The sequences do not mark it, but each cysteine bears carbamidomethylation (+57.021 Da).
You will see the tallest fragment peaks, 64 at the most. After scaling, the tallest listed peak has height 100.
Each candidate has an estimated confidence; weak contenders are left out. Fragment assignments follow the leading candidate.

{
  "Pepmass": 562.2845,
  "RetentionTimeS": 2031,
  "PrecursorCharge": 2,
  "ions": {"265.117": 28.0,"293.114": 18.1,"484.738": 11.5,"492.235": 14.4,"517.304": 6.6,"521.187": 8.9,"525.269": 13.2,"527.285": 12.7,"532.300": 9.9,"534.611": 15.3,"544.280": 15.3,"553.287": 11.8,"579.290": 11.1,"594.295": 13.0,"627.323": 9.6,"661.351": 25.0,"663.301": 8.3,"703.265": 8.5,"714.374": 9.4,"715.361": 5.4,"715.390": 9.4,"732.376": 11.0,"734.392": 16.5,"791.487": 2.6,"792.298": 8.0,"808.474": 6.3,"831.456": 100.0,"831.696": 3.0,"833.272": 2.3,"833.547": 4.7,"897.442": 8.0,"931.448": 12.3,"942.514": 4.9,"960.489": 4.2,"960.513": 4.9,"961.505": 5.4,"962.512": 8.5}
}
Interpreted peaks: 265.117 a2, 293.114 b2, 532.300 y5, 553.287 p-H2O^2+, 661.351 y6, 714.374 y7-H2O, 715.361 y7-NH3, 732.376 y7, 831.456 y8, 960.489 y9
Plausible peptides:
- YEVAELTGNK - 99%
Theoretical neutral mass: 1122.5557 Da; Mass error: -1.1 ppm; Intensity explained: 48%; Bond coverage: 5 of 9; Protein's organism: Flavobacterium johnsoniae; Neutral mass: 1122.554 Da

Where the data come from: The sample originates from Flavobacterium johnsoniae. Protease for the digest: trypsin. The instrument in this experiment was timsTOF Pro.